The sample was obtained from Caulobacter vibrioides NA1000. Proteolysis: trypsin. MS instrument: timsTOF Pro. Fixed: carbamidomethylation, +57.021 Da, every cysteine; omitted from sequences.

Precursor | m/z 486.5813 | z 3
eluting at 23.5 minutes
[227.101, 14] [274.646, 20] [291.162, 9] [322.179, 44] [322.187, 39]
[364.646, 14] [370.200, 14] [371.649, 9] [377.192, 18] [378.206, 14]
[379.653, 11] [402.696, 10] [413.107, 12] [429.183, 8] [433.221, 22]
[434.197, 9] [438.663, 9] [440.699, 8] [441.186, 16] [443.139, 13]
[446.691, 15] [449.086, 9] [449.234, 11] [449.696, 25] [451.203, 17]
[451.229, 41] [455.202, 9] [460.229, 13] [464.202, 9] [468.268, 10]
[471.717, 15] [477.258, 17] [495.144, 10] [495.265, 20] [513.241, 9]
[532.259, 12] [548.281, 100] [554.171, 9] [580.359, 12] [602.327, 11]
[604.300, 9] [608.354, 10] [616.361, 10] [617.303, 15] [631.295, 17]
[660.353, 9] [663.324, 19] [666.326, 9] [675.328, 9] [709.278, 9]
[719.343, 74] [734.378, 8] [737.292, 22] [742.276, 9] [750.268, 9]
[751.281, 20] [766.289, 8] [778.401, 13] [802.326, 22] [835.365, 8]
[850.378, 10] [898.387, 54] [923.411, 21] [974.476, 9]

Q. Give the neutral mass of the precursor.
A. 1456.722 Da, the result of (m/z minus 1.00728) times 3.

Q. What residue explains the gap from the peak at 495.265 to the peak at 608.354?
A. The gap is 113.089, which matches leucine or isoleucine (L/I), residue mass 113.084.

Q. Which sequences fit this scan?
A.
- KHQTLMGNPEFR, probability 0.99

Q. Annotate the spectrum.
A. 274.65 is y4²⁺, 322.19 is y2, 370.20 is b6²⁺, 377.19 is b3-NH3, 433.22 is y3-H2O, 434.20 is y3-NH3, 451.23 is y3, 477.26 is b4-H2O, 495.27 is b4, 548.28 is y4, 580.36 is a5, 608.35 is b5, 719.34 is y6, 778.40 is b7-H2O, 850.38 is y7

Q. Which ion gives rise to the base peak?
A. Identity of m/z 548.281: y4 - the last 4 residues (PEFR), charge 1+.

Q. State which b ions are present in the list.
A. b4, b5 and b6.

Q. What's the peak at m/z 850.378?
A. The identity of the m/z 850.378 peak is y7: the last 7 residues (MGNPEFR), charge 1+.